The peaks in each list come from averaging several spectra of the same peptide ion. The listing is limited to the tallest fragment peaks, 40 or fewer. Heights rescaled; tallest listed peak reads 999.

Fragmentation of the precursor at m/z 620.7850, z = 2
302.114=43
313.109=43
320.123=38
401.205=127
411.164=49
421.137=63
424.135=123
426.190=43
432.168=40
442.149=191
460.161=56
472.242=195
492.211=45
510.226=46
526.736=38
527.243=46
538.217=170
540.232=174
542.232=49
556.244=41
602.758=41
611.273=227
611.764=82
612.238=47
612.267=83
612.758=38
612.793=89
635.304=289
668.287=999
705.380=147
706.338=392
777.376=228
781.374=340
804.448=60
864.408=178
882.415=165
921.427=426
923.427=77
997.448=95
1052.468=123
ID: TSMGSAAYAPER
Conf.: firm
Modifications: none; Molecular formula: C51H81N15O19S; Matched intensity: 40%; Bond coverage: 8 of 11
Labelled peaks: 921.427 = y9; 706.338 = y6; 635.304 = y5; 777.376 = y7; 472.242 = y4; 864.408 = y8; 401.205 = y3; 1052.468 = y10; 612.267 = precursor-NH3^2; 611.764 = precursor-H2O^2; 527.243 = y10^2 13C; 302.114 = b3-H2O; 526.736 = y10^2; 320.123 = b3; 612.758 = precursor-NH3^2 13C

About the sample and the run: The origin of the sample is Zea mays. Ions fragmented via CID.